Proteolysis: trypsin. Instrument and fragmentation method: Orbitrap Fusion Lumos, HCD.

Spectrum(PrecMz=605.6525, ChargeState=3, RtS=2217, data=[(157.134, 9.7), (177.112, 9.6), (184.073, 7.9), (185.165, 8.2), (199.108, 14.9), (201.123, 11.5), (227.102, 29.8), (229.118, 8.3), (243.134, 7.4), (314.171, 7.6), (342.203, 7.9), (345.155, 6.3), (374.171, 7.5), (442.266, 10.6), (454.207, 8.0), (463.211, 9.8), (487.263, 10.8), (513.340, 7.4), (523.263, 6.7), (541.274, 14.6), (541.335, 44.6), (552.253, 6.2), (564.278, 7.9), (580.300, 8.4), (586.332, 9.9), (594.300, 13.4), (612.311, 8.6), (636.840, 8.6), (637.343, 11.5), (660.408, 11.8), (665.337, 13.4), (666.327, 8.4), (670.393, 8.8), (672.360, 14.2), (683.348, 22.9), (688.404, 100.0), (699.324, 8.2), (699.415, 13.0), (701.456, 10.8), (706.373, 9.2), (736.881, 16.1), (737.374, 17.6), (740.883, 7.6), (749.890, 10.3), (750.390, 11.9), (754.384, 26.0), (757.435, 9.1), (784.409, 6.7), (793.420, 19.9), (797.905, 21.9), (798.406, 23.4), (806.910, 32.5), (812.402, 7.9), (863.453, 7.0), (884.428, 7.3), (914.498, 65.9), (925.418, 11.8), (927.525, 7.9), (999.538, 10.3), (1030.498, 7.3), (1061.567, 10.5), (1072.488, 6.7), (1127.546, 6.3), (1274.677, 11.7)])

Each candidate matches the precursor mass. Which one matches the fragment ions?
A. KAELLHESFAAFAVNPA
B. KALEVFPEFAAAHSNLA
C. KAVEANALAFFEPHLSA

Selected: B, KALEVFPEFAAAHSNLA.

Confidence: almost certain, 99%
Annotation:
mz,ion
199.108,PE-CO internal
201.123,EV-CO internal
227.102,PE internal
229.118,EV internal
243.134,LE internal
314.171,ALE internal
342.203,LEV internal
374.171,FPE internal
442.266,b4
513.340,a5
523.263,y5-H2O
541.274,y5
541.335,b5
564.278,y11²⁺
594.300,y6-H2O
612.311,y6
660.408,a6
665.337,y7-H2O
666.327,y7-NH3
670.393,b6-H2O
683.348,y7
688.404,b6
706.373,b13²⁺
740.883,b14-H2O²⁺
749.890,b14²⁺
750.390,b14²⁺ iso1
754.384,y8
797.905,b15-H2O²⁺
798.406,b15-H2O²⁺ iso1
806.910,b15²⁺
863.453,b16²⁺
884.428,y9-NH3
914.498,b8
1030.498,y10
1061.567,b9
1127.546,y11
1274.677,b12